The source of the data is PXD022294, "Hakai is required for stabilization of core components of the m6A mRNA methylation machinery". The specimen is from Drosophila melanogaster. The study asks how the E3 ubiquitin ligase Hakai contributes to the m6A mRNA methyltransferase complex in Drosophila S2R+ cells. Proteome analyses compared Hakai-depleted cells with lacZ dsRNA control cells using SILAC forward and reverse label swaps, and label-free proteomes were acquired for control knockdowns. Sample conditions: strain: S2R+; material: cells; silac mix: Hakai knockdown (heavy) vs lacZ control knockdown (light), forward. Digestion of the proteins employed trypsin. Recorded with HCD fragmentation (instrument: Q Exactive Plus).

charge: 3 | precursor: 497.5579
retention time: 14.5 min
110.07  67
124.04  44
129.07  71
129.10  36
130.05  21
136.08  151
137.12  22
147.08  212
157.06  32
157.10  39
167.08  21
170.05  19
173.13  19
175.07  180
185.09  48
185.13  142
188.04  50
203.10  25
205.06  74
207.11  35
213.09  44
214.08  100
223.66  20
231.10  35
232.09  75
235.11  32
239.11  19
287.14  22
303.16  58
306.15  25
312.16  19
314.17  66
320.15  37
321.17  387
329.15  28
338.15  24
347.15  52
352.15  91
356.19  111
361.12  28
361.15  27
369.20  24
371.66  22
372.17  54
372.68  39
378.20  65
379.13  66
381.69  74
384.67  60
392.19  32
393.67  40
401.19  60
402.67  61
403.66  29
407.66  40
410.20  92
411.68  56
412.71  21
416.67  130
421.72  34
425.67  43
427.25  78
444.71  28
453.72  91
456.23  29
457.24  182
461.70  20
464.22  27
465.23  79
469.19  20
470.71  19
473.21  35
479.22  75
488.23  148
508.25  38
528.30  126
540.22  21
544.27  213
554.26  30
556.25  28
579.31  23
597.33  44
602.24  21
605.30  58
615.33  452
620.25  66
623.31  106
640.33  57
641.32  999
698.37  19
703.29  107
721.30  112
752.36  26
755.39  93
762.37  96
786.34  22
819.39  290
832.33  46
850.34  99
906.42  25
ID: YAHTM[Oxidation]TEPSTGNR[Label:13C(6)15N(4)]
Confidence: almost certain
Modifications: oxidation on M5 and a heavy SILAC label on R13 | Formula: C54[13C]6H93N15[15N]4O23S | Mass error: +1.6 ppm | Intensity explained: 47% | Bond coverage: 10 of 12 | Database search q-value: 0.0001 | Protein: Actin-histidine N-methyltransferase (Setd3, Q9W3U1) | Protein's organism: Drosophila melanogaster | Precursor neutral mass: 1489.652 Da | Order taken from the database: Y1-A2, G11-N12
Matched peaks:
ion	m/z
y6	641.32
y6++	321.17
y5	544.27
y4	457.24
imm(Y)	136.08
y1	185.13
b7-H2O++	416.67
b6	721.30
y3	356.19
b6-H2O	703.29
y6-H2O	623.31
b7	850.34
b6-H2O++	352.15
imm(H)	110.07
b5	620.25
b3	372.17
internal PS	185.09
b7-H2O	832.33
internal TE-H2O	213.09
b7++	425.67
internal PS-CO	157.10
a2	207.11
internal TE	231.10
b4	473.21
b2	235.11
b5-CH4SO	556.25
b6++	361.15
y7-H2O	752.36
internal TE-CO	203.10
b7-CH4SO	786.34
b5-H2O	602.24
internal PS-H2O	167.08
internal HT	239.11
y6-H2O++	312.16